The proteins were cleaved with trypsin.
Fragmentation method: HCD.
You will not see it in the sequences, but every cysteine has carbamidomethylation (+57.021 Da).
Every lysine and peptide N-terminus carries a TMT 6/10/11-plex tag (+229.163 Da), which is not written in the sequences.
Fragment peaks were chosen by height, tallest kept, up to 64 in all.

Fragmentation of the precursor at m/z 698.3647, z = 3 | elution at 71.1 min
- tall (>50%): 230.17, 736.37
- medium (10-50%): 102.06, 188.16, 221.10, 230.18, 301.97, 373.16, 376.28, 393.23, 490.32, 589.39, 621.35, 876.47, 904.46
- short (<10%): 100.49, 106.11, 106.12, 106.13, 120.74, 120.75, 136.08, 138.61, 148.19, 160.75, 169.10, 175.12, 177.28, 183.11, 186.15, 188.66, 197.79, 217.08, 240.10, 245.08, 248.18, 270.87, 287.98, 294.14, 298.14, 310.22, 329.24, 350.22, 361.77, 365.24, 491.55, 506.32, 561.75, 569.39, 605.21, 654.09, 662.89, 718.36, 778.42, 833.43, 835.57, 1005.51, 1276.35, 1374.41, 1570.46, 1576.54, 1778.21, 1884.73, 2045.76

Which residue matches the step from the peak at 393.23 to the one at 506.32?
The difference is 113.09, which corresponds to leucine or isoleucine (L/I), residue mass 113.08.

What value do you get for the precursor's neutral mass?
The calculation (m/z − 1.00728) × 3 returns 2092.072 Da.

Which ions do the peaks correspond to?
{"y1 +K": 376.28, "y2 +N": 490.32, "y3 +V": 589.39, "b1 +Y": 393.23, "b2 +I": 506.32, "b3 +D": 621.35, "b4 +D": 736.37, "b5 +P": 833.43, "b6 +A": 904.46, "b4-H2O": 718.36, "a1": 365.24, "a6": 876.47, "internal PAE": 298.14, "immonium E": 102.06, "immonium Y": 136.08, "cleaved tag": 230.17}

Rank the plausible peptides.
YIDDPAEVDEQVNK [high]

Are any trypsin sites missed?
No, none.

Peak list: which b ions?
b1, b2, b3, b4, b5 and b6.

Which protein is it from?
Cytokine-like nuclear factor N-PAC (Ndf, Q8T079), residues 105 to 118.

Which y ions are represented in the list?
y1, y2 and y3.